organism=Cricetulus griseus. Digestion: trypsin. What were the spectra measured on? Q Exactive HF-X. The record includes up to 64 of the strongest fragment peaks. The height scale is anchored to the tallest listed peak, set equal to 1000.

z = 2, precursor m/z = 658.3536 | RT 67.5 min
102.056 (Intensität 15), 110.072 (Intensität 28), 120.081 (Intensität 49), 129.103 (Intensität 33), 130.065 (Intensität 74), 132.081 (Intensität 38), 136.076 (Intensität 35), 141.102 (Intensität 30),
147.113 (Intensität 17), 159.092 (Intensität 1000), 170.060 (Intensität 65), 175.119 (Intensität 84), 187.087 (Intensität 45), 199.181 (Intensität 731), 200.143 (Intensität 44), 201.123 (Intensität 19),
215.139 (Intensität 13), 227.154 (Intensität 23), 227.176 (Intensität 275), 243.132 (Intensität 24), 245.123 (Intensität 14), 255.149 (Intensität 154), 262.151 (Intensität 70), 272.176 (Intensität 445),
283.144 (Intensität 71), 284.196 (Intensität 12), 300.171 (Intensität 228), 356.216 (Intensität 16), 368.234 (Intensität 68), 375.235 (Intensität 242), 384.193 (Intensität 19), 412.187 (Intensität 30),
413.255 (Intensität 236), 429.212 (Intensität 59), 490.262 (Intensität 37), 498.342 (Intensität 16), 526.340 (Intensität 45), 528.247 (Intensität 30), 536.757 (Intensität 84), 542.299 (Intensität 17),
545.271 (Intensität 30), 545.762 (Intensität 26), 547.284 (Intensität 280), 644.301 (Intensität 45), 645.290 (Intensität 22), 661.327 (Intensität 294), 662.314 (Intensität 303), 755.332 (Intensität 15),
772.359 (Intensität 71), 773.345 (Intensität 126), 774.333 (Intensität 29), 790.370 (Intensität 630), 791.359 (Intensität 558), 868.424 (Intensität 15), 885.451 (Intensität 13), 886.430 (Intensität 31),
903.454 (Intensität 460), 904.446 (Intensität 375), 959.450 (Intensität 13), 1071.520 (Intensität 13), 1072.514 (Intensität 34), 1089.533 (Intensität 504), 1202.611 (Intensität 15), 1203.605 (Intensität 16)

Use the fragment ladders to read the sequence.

The 2+ precursor ion, m/z 658.3536, has neutral mass 1314.693 Da.

y series, read from the C-terminus, beginning at water plus a proton (19.018):
y1 175.119: +156.101 = R
y2 262.151: +87.032 = S
y3 375.235: +113.084 = L/I
y4 490.262: +115.027 = perhaps D
y5 547.284: +57.022 = G
y6 661.327: +114.043 = N
y7 790.370: +129.043 = E
y8 903.454: +113.084 = L/I
y9 1089.533: +186.079 = W
y10 1202.611: +113.078 = L/I
Difference between MH+ and the last y ion: 113.09 = L/I

From the N-terminus, the b series, with one proton (1.007) as its origin:
b2 227.176: +226.169 = perhaps L/I + L/I
b3 413.255: +186.079 = W
b4 526.340: +113.085 = L/I

These singly charged ions give only part of the sequence: LLWLENG<gap 115.027>LSR. Mass does not tell L from I, so L stands for either.

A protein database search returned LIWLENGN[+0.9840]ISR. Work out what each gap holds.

N[+0.9840] accounts for the 115.027 gap (calc. 115.027).
Its calculated mass is 1314.693 Da, and the precursor gives 1314.693.

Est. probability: 0.99
What each peak is: 102.056 immonium E | 159.092 immonium W | 175.119 y1 | 199.181 a2 | 201.123 internal IS | 215.139 internal LE-CO | 227.176 b2 | 243.132 internal LE | 245.123 y2-NH3 | 262.151 y2 | 272.176 internal IW-CO | 300.171 internal IW | 375.235 y3 | 413.255 b3 | 429.212 internal WLE | 490.262 y4 | 498.342 a4 | 526.340 b4 | 536.757 y9-NH3++ | 542.299 internal IWLE | 545.271 y9++ | 547.284 y5 | 644.301 y6-NH3 | 661.327 y6 | 772.359 y7-H2O | 773.345 y7-NH3 | 790.370 y7 | 885.451 y8-H2O | 886.430 y8-NH3 | 903.454 y8 | 1071.520 y9-H2O | 1072.514 y9-NH3 | 1089.533 y9 | 1202.611 y10 | 1203.605 y10 isotope